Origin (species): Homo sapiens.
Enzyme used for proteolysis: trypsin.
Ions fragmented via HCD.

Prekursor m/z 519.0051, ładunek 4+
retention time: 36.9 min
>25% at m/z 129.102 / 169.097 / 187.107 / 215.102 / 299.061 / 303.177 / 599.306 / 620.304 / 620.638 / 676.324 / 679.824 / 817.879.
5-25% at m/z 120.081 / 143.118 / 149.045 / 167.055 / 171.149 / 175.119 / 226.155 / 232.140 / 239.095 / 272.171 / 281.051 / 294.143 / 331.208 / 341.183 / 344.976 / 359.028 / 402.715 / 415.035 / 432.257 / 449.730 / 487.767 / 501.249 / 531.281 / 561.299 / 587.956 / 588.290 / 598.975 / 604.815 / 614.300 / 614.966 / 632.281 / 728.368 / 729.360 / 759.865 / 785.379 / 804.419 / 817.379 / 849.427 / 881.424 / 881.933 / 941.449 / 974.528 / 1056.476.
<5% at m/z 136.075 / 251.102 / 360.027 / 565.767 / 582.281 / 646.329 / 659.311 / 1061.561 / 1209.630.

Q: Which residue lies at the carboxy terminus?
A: Arginine, i.e. R.

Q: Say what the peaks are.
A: 120.081 [imm F] | 136.075 [imm Y] | 175.119 [y1+] | 187.107 [a2+] | 215.102 [b2+] | 232.140 [y2+] | 294.143 [b3-H2O+] | 331.208 [y3+] | 341.183 [int DPK] | 402.715 [y7++] | 432.257 [y4+] | 487.767 [y9++] | 531.281 [y10++] | 561.299 [y5+] | 587.956 [y15+++] | 588.290 [y15+++ isotope] | 604.815 [y11++] | 620.304 [y16+++] | 620.638 [y16+++ isotope] | 676.324 [y6+] | 759.865 [y13++] | 785.379 [y14-CH4SO++] | 804.419 [y7+] | 817.379 [y14++] | 817.879 [y14++ isotope] | 849.427 [y15-CH4SO++] | 881.424 [y15++] | 881.933 [y15++ isotope] | 974.528 [y9+] | 1061.561 [y10+]

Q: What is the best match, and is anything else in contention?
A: VDPKDYM(ox)FSGLKDETVGR
P(correct): 99%
Runners-up: none in contention

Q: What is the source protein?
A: Protein XRP2 (RP2, O75695), residues 35 to 52.

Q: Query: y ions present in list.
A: y1, y2, y3, y4, y5, y6, y7, y9, y10, y11, y13, y14, y15 and y16.

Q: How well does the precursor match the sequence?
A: With a calculated m/z of 519.0044, the error comes to +1.4 ppm.